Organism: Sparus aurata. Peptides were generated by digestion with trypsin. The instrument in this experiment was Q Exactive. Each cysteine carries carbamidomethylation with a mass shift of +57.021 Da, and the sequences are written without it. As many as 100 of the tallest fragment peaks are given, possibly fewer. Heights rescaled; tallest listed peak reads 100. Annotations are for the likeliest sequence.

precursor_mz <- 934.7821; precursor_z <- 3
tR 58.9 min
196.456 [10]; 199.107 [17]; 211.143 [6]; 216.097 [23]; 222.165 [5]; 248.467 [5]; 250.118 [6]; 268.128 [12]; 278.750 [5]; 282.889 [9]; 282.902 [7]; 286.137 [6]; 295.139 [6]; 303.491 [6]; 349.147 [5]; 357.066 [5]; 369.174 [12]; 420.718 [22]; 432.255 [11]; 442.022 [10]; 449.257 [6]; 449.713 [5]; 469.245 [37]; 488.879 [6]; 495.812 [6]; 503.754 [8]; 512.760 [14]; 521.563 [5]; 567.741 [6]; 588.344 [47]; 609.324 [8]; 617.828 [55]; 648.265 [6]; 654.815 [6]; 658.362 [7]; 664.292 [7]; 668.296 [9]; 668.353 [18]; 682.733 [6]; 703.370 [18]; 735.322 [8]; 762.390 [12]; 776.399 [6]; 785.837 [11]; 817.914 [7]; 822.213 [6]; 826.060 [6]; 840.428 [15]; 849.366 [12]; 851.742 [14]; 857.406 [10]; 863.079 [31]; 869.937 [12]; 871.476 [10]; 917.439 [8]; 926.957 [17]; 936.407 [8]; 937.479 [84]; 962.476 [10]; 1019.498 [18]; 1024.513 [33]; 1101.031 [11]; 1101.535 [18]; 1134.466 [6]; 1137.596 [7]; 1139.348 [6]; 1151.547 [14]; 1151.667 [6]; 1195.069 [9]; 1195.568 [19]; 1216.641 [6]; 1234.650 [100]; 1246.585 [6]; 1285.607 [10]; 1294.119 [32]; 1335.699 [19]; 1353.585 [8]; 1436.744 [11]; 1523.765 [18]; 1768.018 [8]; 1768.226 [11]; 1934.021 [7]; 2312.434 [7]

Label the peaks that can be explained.
199.107 int(TP); 211.143 int(PL); 216.097 b2; 268.128 int(PTS-18); 286.137 int(PTS); 295.139 b3-18; 349.147 int(YNA); 420.718 y8^2+; 432.255 y4; 469.245 y9^2+; 503.754 y10-18^2+; 512.760 y10^2+; 588.344 y6; 617.828 y12^2+; 664.292 int(PTSTYN); 668.353 y13^2+; 703.370 y7; 762.390 y15^2+; 817.914 y16-17^2+; 840.428 y8; 863.079 y25^3+; 869.937 y17^2+; 926.957 y18^2+; 937.479 y9; 962.476 y19^2+; 1019.498 y20^2+; 1024.513 y10; 1101.031 y21^2+; 1101.535 y21^2+ isotope; 1134.466 b11-17; 1137.596 y11; 1151.547 y22^2+; 1195.069 y23^2+; 1195.568 y23^2+ isotope; 1216.641 y12-18; 1234.650 y12; 1285.607 y25-17^2+; 1294.119 y25^2+; 1335.699 y13; 1436.744 y14; 1523.765 y15

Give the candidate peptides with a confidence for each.
1) NTPTSTYNANSQSTTPLSPHDGVSAVR 99%